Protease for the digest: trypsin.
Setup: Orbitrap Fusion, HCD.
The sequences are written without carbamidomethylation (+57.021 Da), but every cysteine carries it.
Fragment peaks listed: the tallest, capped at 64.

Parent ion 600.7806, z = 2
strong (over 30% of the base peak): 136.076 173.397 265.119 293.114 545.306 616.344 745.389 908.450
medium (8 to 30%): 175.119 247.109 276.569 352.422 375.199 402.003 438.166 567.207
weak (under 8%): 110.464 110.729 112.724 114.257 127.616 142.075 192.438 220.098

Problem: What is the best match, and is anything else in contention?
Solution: EYYEAGLAER [firm, 99%]

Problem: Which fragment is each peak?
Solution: 136.076 is imm. Y | 175.119 is y1 | 265.119 is a2 | 293.114 is b2 | 375.199 is y3 | 438.166 is b3-18 | 545.306 is y5 | 567.207 is b4-18 | 616.344 is y6 | 745.389 is y7 | 908.450 is y8